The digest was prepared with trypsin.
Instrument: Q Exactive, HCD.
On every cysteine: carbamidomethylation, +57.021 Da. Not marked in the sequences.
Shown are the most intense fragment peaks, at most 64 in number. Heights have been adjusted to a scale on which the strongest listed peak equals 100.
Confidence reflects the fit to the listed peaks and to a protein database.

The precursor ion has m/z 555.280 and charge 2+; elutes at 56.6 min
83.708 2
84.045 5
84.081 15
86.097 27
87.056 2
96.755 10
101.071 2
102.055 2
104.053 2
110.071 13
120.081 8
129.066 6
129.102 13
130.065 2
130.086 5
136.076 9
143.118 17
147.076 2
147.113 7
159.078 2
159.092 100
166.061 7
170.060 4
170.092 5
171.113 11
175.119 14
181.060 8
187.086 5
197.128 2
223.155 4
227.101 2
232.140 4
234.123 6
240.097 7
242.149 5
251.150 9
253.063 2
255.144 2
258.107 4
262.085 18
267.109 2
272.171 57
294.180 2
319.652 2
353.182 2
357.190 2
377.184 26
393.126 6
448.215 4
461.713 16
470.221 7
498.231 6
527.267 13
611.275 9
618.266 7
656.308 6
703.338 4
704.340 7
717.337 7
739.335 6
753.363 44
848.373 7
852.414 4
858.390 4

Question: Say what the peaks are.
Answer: 175.12 (y1 +R), 232.14 (y2 +G), 527.27 (y5 +GTH), 656.31 (y6 +E), 753.36 (y7 +P), 377.18 (y7++), 470.22 (y8++ +W), 171.11 (b2 +AV), 357.19 (b3 +W), 319.65 (y6-H2O++), 461.71 (y8-NH3++), 143.12 (a2), 227.10 (internal-PE), 84.05 (imm(E-H2O)), 102.06 (imm(E)), 110.07 (imm(H)), 159.09 (imm(W))

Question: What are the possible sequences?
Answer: AVWPEGTHGR 99%

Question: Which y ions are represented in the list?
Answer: y1, y2, y5, y6, y7 and y8.

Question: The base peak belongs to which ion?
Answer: For m/z 159.092, the assignment is imm(W): the immonium ion of tryptophan.

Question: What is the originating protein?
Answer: Xaa-Pro aminopeptidase 1 (TRIADDRAFT_64367, B3SBN7, Trichoplax adhaerens), residues 486 to 495.

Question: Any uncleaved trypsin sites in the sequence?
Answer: Missed cleavages: none.